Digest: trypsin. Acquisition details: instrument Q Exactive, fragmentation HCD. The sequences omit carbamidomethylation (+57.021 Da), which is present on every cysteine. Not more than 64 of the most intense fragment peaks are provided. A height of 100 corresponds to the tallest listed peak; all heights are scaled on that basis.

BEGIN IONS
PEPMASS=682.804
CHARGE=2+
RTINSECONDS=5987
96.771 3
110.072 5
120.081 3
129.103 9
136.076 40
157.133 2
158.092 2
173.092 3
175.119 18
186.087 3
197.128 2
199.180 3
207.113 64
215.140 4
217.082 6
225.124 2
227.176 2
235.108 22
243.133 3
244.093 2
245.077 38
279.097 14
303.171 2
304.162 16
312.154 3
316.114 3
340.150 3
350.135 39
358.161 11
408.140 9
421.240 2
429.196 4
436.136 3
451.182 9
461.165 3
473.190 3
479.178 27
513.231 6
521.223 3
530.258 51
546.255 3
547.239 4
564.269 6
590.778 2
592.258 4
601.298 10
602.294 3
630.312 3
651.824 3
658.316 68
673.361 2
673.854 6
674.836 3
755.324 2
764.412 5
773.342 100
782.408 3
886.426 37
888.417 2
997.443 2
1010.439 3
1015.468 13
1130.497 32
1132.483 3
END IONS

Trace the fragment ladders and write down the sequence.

Converting the precursor at m/z 682.804 (2+) to neutral mass gives 1363.593 Da.

Take water plus a proton (19.018) as the start and read the y series from the C-terminus:
y1 175.119: +156.101 = R
y2 304.162: +129.043 = E
y4 530.258: +226.096 = maybe E + P; order not shown
y5 601.298: +71.040 = A
y6 658.316: +57.018 = G
y7 773.342: +115.026 = D
y8 886.426: +113.084 = L/I
y9 1015.468: +129.042 = E
Delta mass, final y ion to intact peptide (MH+): 349.13 = maybe W + Y; order not shown

For the b series, read from the N-terminus and start from a proton (1.007):
b2 279.097: +278.090 = maybe D + Y, or F + M, or M + M(+15.99); order not shown
b3 350.135: +71.038 = A
b4 479.178: +129.043 = E
b5 592.258: +113.080 = L/I

The steps fix [278.090 Da]AELDGA[226.096 Da]ER, where a mass stands for residues that they leave open. Any L could be I.

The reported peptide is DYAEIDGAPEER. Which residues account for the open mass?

Gap 278.090 -> DY (278.090)
Gap 226.096 -> PE (226.095)
Its calculated mass is 1363.589 Da, and the precursor gives 1363.593.

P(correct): 99%
Peak annotations: 136.08: Imm-Y, 158.09: y1-NH3, 175.12: y1, 207.11: int. YA-CO, 215.14: int. EI-CO, 225.12: int. EI-H2O, 235.11: int. YA, 243.13: int. EI, 244.09: int. DGA, 279.10: b2, 304.16: y2, 340.15: int. EID-H2O, 350.14: b3, 358.16: int. EID, 429.20: int. AEID, 451.18: a4, 461.17: b4-H2O, 479.18: b4, 513.23: y4-NH3, 530.26: y4, 564.27: a5, 592.26: b5, 601.30: y5, 658.32: y6, 773.34: y7, 886.43: y8, 1015.47: y9